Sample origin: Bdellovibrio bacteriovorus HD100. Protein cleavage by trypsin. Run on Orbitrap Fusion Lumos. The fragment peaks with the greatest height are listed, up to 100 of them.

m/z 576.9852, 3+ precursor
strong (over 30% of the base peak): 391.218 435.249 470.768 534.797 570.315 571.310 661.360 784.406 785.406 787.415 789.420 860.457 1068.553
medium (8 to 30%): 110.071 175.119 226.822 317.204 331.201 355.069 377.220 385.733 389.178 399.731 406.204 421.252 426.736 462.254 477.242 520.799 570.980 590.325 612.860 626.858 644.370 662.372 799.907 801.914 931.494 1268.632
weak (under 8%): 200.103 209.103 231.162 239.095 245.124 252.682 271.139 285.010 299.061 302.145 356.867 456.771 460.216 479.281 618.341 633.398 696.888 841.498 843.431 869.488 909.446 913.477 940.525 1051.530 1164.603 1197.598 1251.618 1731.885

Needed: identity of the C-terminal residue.
R, arginine.

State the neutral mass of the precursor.
Taking the proton mass 1.00728 off the m/z and then multiplying by 3 gives 1727.934 Da.

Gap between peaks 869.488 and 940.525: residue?
Here the gap is 71.037, a match for alanine (A) with its residue mass of 71.037.

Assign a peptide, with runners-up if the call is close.
[TMTpro]-RAEHAAQALASGSR 99%

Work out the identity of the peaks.
534.797 b_7^2
570.315 b_8^2
860.457 y_9
391.218 b_4-17^2
571.310 precursor-17^3
470.768 b_6^2
661.360 y_7
435.249 b_5^2
789.420 y_8
1068.553 y_11
590.325 y_6
931.494 y_10
626.858 b_9^2
477.242 y_5
399.731 b_4^2
331.201 b_3^2
644.370 b_3-17
570.980 precursor-18^3
662.372 b_10^2
426.736 b_5-17^2
175.119 y_1
406.204 y_4
110.071 immonium H
1268.632 y_13
462.254 b_6-17^2
389.178 y_4-17
302.145 y_3-17
460.216 y_5-17
245.124 y_2-17
696.888 b_11-18^2
940.525 b_6
231.162 b_1^2
1197.598 y_12
618.341 b_9-17^2
843.431 y_9-17
913.477 y_10-18
633.398 a_3
209.103 internal HA
841.498 a_5
1051.530 y_11-17
869.488 b_5
200.103 internal AQ
1251.618 y_13-17
271.139 internal AAQ

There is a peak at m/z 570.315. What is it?
That peak, m/z 570.315, is b_8^2: the first 8 residues (RAEHAAQA), charge 2+.